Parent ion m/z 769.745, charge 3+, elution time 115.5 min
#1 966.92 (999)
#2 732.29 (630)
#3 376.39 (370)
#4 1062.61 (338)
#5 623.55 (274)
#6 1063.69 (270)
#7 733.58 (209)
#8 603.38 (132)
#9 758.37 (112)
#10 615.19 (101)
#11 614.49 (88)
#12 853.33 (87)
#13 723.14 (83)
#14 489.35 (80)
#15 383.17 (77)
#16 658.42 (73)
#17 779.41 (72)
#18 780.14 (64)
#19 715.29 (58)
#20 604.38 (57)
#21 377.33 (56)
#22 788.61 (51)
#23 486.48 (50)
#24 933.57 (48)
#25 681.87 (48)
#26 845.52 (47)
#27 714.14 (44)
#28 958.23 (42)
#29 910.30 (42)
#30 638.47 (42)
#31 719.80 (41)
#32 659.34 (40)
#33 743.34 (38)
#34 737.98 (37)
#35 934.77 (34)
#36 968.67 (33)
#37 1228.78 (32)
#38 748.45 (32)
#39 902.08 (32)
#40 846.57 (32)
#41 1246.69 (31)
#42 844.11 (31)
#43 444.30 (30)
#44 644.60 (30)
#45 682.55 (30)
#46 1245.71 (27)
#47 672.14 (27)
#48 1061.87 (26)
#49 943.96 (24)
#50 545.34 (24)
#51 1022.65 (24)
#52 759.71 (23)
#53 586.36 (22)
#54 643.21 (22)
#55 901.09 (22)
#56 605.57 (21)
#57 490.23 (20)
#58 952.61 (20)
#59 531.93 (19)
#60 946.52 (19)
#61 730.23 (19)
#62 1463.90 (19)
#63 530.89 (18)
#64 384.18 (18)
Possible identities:
* (tmt)-TLTIDC(cam)EPSDTIENIK(tmt) - 0.99
Mods: a TMT 6/10/11-plex tag on the N-terminus, carbamidomethylation on C6 and a TMT 6/10/11-plex tag on K16 | Formula: C93[13C]8H169N21[15N]2O35S | Theoretical neutral mass: 2306.2081 Da | Explained intensity: 71% | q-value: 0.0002 | Protein match: Ubiquitin family (PAPYR_998, A0ABQ8UTB2) | Residues: 14-29 | Observed mass: 2306.213 Da | Residues the ladder does not order: T1-L2, D5-C6, P8-S9
Assigned peaks: y1 (376.39); y1 iso1 (377.33); b2 (444.30); y2 (489.35); y2 iso1 (490.23); b3 (545.34); y3-17 (586.36); y3 (603.38); y3 iso1 (604.38); y9-18^2 (614.49); y9^2 (623.55); b4 (658.42); b4 iso1 (659.34); b11-18^2 (723.14); y4 (732.29); b12^2 (788.61); y5 (845.52); y5 iso1 (846.57); b13^2 (853.33); b6 (933.57); y6 (946.52); b15^2 (966.92); b7 (1062.61); b7 iso1 (1063.69); y9 (1245.71); b9 (1246.69)

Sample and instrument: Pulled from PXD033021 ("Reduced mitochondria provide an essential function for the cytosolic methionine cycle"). Species: Paratrimastix pyriformis. Recorded for this sample: material: cells; tmt channels: differential centrifugation subcellular fractions (LOPIT). Digestion of the proteins employed trypsin. Mass spectrometer: Orbitrap Fusion. Fragmentation method: CID. Fragments were measured at unit resolution, so match them within 0.5 m/z.